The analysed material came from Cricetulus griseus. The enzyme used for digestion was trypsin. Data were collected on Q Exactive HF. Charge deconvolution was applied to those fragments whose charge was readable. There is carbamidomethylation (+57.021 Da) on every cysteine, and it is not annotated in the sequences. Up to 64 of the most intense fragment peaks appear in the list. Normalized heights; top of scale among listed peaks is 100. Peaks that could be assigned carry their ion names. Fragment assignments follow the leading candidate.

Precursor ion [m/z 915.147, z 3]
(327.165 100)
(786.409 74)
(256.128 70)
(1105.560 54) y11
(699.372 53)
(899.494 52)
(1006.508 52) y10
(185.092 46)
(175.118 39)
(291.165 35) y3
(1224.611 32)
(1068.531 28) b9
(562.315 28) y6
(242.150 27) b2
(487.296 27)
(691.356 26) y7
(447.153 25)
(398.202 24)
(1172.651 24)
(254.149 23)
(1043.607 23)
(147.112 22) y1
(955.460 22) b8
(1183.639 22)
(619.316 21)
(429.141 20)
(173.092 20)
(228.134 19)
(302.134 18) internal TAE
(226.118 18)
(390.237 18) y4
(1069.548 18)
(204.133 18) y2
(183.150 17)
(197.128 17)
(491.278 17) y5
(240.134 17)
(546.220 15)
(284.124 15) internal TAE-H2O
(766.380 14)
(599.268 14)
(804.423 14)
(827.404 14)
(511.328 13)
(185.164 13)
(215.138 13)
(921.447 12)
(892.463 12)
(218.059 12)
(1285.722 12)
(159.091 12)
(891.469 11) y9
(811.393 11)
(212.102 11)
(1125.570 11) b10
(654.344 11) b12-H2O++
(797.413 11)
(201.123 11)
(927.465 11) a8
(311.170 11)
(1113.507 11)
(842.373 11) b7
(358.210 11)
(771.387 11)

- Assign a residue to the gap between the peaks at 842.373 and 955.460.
  They sit 113.087 apart, and that matches leucine or isoleucine (L/I) (residue mass 113.084).

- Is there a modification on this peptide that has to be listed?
  No modification to report.

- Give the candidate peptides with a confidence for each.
  - IQADYHNLIGVTAELVDSLEATVSGK | high, 99%